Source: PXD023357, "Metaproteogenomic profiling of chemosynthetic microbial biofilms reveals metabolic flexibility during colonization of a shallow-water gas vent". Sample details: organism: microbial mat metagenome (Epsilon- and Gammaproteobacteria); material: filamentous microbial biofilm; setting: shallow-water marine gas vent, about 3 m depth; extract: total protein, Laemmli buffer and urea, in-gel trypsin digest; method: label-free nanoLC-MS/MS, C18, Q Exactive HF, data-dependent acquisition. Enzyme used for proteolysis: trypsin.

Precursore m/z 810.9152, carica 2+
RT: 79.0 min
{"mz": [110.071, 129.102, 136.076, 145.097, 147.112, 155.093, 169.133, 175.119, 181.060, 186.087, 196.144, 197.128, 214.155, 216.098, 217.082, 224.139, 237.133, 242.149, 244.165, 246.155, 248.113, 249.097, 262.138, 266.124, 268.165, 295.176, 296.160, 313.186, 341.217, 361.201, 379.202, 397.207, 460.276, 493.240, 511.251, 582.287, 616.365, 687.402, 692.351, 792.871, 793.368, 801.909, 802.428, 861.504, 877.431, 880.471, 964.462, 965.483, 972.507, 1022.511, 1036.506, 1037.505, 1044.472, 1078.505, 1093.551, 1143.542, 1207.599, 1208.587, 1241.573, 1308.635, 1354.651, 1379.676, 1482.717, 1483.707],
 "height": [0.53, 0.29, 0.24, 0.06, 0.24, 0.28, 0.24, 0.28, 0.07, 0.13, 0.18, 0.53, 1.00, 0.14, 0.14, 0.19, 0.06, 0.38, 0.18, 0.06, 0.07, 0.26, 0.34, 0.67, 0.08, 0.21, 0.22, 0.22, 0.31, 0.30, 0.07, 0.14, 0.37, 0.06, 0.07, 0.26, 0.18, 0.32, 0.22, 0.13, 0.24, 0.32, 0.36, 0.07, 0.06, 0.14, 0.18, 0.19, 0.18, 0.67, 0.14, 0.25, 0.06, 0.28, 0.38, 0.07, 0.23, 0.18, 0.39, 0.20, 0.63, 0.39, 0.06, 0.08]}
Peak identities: y1 147.112, y2 262.138, y4 460.276, y6 616.365, y7 687.402, y8 802.428, y9 965.483, y10 1022.511, y11 1093.551, y12 1207.599, y13 1308.635, y14 1379.676, b2 242.149, b3 313.186, y1-H2O 129.102, b2-H2O 224.139, b3-H2O 295.176, b3-NH3 296.160, b4-NH3 397.207, b5-NH3 511.251, b6-NH3 582.287, b11-H2O 1044.472, b12-H2O 1143.542, a2 214.155, precursor-H2O++ 801.909, internal-NA 186.087, internal-TN 216.098, immonium Y 136.076
Call: QIATNAGYDAGVVVDK
Probability correct: 99%
Modified residues: none; Molecular formula: C70H113N19O25; Calculated monoisotopic mass: 1619.8155 Da; Precursor error: +0.2 ppm; Bonds covered: 12 of 15; Neutral mass: 1619.816 Da